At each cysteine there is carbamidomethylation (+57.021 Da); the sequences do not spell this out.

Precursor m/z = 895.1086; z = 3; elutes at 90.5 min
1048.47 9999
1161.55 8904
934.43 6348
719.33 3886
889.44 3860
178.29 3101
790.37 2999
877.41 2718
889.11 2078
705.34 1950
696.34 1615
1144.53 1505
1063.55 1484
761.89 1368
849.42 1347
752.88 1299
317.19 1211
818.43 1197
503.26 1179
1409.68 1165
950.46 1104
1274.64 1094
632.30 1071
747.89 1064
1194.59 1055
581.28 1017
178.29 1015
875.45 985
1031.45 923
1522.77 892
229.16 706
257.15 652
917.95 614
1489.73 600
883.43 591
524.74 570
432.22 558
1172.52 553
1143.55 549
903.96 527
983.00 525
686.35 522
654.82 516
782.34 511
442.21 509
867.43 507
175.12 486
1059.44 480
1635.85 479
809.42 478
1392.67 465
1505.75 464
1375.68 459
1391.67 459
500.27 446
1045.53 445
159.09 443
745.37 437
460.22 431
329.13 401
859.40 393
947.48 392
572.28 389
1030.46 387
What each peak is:
175.12: y1+ +R
317.19: y3+ +AA
432.22: y4+ +D
503.26: y5+ +A
632.30: y6+ +E
719.33: y7+ +S
790.37: y8+ +A
877.41: y9+ +S
934.43: y10+ +G
1048.47: y11+ +N
524.74: y11++
1161.55: y12+ +I
581.28: y12++
1274.64: y13+ +I
1375.68: y14+ +T
1489.73: y15+ +N
745.37: y15++
867.43: y17++ +LM
917.95: y18++ +T
257.15: b2+ +IE(+14.02)
500.27: b4+ +KD
686.35: b5+ +W
849.42: b6+ +Y
950.46: b7+ +T
1063.55: b8+ +L
1194.59: b9+ +M
654.82: b10++ +N
1409.68: b11+ +T
705.34: b11++
1522.77: b12+ +I
761.89: b12++
1635.85: b13+ +I
818.43: b13++
875.45: b14++ +N
903.96: b15++ +G
947.48: b16++ +S
983.00: b17++ +A
1030.46: y11-H2O+
1031.45: y11-NH3+
1143.55: y12-H2O+
1144.53: y12-NH3+
572.28: y12-H2O++
1045.53: b8-H2O+
1391.67: b11-H2O+
696.34: b11-H2O++
1505.75: b12-NH3+
752.88: b12-H2O++
809.42: b13-H2O++
229.16: a2+
889.11: prec-H2O+++
889.44: prec-NH3+++
460.22: int(TLMN)
159.09: imm. W
1392.67: b11-H2O+ isotope
Hits: {"IE(+14.02)KDWYTLMNTIINGSASEADAAR": "very likely, 85%"}
PTMs: methylation on E2
Monoisotopic mass: 2682.2959 Da
Share of listed intensity explained: 90%
Backbone bonds with an ion: 20 of 23
From protein: Stringent starvation protein A (sspA, P0ACA5)
Position in protein: 106-129
Protein's organism: Escherichia coli

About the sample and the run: Organism of origin: Escherichia coli. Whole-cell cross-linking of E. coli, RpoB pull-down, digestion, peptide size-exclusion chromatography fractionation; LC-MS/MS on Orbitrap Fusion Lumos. The sample: fraction: peptide SEC fraction 8. Proteolytic enzyme: trypsin. Data were collected with HCD fragmentation on Orbitrap Fusion Lumos.